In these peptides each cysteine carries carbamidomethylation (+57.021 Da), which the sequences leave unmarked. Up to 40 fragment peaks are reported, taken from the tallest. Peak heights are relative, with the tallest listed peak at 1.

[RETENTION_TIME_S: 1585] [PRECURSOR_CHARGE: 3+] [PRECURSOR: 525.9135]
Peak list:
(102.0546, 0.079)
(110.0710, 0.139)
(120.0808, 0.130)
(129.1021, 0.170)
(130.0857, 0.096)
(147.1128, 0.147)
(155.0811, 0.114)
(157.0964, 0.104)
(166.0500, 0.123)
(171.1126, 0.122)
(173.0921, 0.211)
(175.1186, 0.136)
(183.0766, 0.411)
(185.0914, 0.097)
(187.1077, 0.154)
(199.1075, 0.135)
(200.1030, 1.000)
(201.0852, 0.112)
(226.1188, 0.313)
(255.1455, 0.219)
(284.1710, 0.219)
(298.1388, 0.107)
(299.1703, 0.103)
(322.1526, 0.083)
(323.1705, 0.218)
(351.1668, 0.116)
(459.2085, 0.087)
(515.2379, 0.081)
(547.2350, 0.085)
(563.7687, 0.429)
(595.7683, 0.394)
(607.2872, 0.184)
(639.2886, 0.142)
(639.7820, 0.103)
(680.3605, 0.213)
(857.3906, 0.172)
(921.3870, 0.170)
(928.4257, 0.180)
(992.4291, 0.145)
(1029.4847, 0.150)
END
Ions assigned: 175.1186 = y1 +R, 322.1526 = y2 +M(+15.99), 459.2085 = y3 +H, 921.3870 = y7, 992.4291 = y8 +A, 547.2350 = y9^2+ +T, 595.7683 = y10^2+ +P, 639.2886 = y11^2+ +S, 200.1030 = b2 +AQ, 299.1703 = b3 +V, 857.3906 = b9, 928.4257 = y8-64, 515.2379 = y9-64^2+, 563.7687 = y10-64^2+, 607.2872 = y11-64^2+, 183.0766 = b2-17, 155.0811 = int. TA-18, 157.0964 = int. SP-28, 171.1126 = int. PT-28, 173.0921 = int. TA, 185.0914 = int. SP, 187.1077 = int. VS, 199.1075 = int. PT, 110.0710 = imm H
Suggested sequence: AQVSPTASDM(+15.99)LHM(+15.99)R (0.99)
Molecular formula: C63H106N20O23S2 | Mass error: +0.4 ppm | Intensity explained: 66% | Bond coverage: 10 of 13 | Source protein: Peptidase inhibitor 16 (PI16, Q6UXB8) | Species: Homo sapiens | Stretches of unproven order: A1-Q2, S8-D9, M10-L11

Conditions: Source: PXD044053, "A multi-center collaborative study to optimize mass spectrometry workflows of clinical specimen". The sample was prepared from Homo sapiens. Digestion of the proteins employed trypsin. Frag. method: HCD.